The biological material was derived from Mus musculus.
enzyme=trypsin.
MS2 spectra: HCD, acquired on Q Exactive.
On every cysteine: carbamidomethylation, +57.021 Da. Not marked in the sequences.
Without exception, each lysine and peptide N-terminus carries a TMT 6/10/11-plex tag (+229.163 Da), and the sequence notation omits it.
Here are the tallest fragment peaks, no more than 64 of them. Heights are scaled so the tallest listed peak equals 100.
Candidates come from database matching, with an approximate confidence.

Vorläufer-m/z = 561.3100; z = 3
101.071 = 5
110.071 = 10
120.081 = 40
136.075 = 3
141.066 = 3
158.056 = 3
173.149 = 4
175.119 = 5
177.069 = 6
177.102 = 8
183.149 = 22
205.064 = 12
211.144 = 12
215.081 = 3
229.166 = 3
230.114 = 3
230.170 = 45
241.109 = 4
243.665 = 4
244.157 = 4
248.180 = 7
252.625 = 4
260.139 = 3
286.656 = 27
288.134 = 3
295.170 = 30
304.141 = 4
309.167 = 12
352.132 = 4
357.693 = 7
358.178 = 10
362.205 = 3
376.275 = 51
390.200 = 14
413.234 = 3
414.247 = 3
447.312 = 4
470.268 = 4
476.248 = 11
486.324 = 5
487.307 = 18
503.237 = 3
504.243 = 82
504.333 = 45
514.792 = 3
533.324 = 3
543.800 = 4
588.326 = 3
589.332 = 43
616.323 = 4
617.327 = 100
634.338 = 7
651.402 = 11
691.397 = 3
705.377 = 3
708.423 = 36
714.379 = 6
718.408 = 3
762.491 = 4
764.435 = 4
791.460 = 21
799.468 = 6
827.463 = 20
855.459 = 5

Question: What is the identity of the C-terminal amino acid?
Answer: Lysine, written K.

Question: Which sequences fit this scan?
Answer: CNIPIM(ox)GFQK
ID confidence: confident, 99%

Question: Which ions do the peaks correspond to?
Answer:
m/z 617.327: b3
m/z 504.243: b2
m/z 376.275: y1
m/z 230.170: tag ion
m/z 504.333: y2
m/z 589.332: a3
m/z 120.081: immonium F
m/z 708.423: y4
m/z 183.149: internal IP-CO
m/z 791.460: y5-CH4SO
m/z 827.463: b5
m/z 487.307: y2-NH3
m/z 390.200: b1
m/z 205.064: internal M(ox)G
m/z 211.144: internal IP
m/z 476.248: a2
m/z 651.402: y3
m/z 358.178: internal PIM(ox)
m/z 177.069: internal M(ox)G-CO
m/z 714.379: b4
m/z 799.468: a5
m/z 486.324: y2-H2O
m/z 855.459: y5
m/z 101.071: immonium Q
m/z 244.157: y2-NH3(2+)
m/z 352.132: internal M(ox)GF
m/z 362.205: a1
m/z 691.397: y4-NH3